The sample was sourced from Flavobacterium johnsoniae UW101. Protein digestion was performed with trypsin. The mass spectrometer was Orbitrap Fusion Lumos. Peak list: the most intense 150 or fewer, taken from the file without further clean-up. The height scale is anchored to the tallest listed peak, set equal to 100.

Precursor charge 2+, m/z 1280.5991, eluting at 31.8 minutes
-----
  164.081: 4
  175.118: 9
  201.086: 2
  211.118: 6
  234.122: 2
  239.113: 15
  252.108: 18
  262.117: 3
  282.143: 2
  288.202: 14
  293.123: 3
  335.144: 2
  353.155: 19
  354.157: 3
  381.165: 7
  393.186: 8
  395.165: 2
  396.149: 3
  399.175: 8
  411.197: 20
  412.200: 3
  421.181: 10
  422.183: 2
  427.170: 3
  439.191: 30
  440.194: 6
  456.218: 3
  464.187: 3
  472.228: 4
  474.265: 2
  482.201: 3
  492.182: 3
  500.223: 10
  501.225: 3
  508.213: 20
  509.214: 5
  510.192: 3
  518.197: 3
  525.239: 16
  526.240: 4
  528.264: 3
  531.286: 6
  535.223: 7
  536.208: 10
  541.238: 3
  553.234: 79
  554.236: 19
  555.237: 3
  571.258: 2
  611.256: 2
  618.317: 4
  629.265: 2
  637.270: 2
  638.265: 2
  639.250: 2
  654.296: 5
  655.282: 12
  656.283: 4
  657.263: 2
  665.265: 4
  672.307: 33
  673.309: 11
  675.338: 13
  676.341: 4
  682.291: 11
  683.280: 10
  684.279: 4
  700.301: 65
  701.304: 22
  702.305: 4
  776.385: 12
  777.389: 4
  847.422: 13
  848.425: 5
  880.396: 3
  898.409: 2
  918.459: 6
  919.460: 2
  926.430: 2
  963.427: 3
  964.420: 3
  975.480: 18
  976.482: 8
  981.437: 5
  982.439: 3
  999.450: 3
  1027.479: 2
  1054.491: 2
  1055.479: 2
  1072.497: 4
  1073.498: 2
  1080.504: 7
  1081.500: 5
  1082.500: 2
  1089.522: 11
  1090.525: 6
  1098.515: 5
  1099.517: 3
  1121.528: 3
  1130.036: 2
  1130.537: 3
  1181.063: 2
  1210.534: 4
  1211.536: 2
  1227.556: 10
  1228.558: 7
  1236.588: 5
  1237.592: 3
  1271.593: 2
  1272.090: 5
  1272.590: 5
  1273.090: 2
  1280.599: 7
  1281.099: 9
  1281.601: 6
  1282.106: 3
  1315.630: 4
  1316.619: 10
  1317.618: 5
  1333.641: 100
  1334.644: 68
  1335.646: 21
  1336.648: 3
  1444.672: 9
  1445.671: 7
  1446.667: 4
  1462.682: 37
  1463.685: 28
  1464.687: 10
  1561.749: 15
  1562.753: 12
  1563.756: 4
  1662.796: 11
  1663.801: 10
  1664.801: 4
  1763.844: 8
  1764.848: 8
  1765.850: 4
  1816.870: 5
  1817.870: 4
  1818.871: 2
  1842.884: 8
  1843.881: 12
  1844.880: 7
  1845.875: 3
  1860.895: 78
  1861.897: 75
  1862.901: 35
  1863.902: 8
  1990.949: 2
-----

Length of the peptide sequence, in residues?
Number of residues: 25.

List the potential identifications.
AETHNFPTTVEPFNGAATGSGGEIR
Confidence in the match: very high

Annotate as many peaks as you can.
- y14+, 1333.641
- b5+, 553.234
- y19+, 1860.895
- y19+ isotope, 1861.897
- y14+ isotope, 1334.644
- b6+, 700.301
- y15+, 1462.682
- y19+ 2nd isotope, 1862.901
- a6+, 672.307
- b4+, 439.191
- y15+ isotope, 1463.685
- b6+ isotope, 701.304
- y14+ 2nd isotope, 1335.646
- a4+, 411.197
- b5+ isotope, 554.236
- THN internal, 353.155
- HN internal, 252.108
- y11+, 975.480
- a5+, 525.239
- TH internal, 239.113
- y16+, 1561.749
- y2+, 288.202
- y9+, 847.422
- y7+, 675.338
- y8+, 776.385
- y16+ isotope, 1562.753
- y19-NH3+, 1843.881
- y12+, 1089.522
- b6-H2O+, 682.291
- y17+, 1662.796
- a6+ isotope, 673.309
- b4-H2O+, 421.181
- b11+, 1227.556
- y14-NH3+, 1316.619
- y15+ 2nd isotope, 1464.687
- THNF internal, 500.223
- b6-NH3+, 683.280
- b5-NH3+, 536.208
- y17+ isotope, 1663.801
- prec++ isotope, 1281.099
- y1+, 175.118
- y15-H2O+, 1444.672
- y19-H2O+, 1842.884
- y19+ 3rd isotope, 1863.902
- y18+ isotope, 1764.848
- y11+ isotope, 976.482
- HNF internal, 399.175
- y18+, 1763.844
- y15-H2O+ isotope, 1445.671
- b11+ isotope, 1228.558
- y19-NH3+ isotope, 1844.880
- b5-H2O+, 535.223
- b10-H2O+, 1080.504
- prec++, 1280.599
- y5+, 531.286
- y10+, 918.459
- TH-CO internal, 211.118
- y12+ isotope, 1090.525
- b4+ isotope, 440.194
- prec++ 2nd isotope, 1281.601
- y14-NH3+ isotope, 1317.618
- prec-NH3++, 1272.090
- b10-H2O+ isotope, 1081.500
- prec-NH3++ isotope, 1272.590
- b10+, 1098.515
- b9-H2O+, 981.437
- y13+, 1236.588
- y9+ isotope, 848.425
- b12-NH3++, 654.296
- y14-H2O+, 1315.630
- y6+, 618.317
- a5+ isotope, 526.240
- b11-NH3+, 1210.534
- y8+ isotope, 777.389
- y7+ isotope, 676.341
- y16+ 2nd isotope, 1563.756
- y15-H2O+ 2nd isotope, 1446.667
- b6+ 2nd isotope, 702.305
- y17+ 2nd isotope, 1664.801
- b6-NH3+ isotope, 684.279
- y18+ 2nd isotope, 1765.850
- a4+ isotope, 412.200
- b10+ isotope, 1099.517
- THN internal isotope, 354.157
- PTTVE internal, 528.264
- y14+ 3rd isotope, 1336.648
- b9-H2O+ isotope, 982.439
- y19-NH3+ 2nd isotope, 1845.875
- NF internal, 262.117
- y13+ isotope, 1237.592
- b9+, 999.450
- THNF internal isotope, 501.225
- b5+ 2nd isotope, 555.237
- prec++ 3rd isotope, 1282.106
- b8-H2O+, 880.396
- y22-NH3++, 1121.528
- b19-NH3++, 963.427
- y22++ isotope, 1130.537
- y4+, 474.265
- b8+, 898.409
- y20-NH3+, 1990.949
- prec-NH3++ 2nd isotope, 1273.090
- b10-H2O+ 2nd isotope, 1082.500
- THN-H2O internal, 335.144
- y10+ isotope, 919.460
- y22++, 1130.036
- prec-H2O++, 1271.593
- b2+, 201.086
- NF-CO internal, 234.122
- b4-H2O+ isotope, 422.183
- b11-NH3+ isotope, 1211.536